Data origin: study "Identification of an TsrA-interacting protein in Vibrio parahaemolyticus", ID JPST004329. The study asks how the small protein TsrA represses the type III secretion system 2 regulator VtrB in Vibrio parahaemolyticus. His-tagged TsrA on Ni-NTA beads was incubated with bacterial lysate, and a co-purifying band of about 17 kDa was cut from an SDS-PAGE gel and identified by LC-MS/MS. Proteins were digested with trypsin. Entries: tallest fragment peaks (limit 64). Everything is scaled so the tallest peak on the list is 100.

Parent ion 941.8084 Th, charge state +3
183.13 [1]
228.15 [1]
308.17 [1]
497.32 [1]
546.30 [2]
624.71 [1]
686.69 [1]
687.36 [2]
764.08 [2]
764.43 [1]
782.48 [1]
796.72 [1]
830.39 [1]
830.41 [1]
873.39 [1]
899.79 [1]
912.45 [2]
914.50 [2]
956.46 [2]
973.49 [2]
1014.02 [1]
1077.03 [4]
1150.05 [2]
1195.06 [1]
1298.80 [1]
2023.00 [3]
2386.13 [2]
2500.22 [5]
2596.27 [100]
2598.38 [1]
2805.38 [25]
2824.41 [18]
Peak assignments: 830.41: y14^2, 914.50: b8, 956.46: y8-17, 973.49: y8, 1150.05: y19^2, 2023.00: y17, 2386.13: y20, 2596.27: y22
Putative peptide: QVPLSFELSYDSNEIKPNHTYSVR
Estimated probability: 0.90
Modified residues: none
Monoisotopic mass: 2822.3875 Da
Explained intensity: 59%
Bond coverage: 7 of 23
Observed mass: 2822.403 Da
Stretches of unproven order: Q1-V2, P3-L4, F6-E7, S9-Y10, D11-K16, P17-R24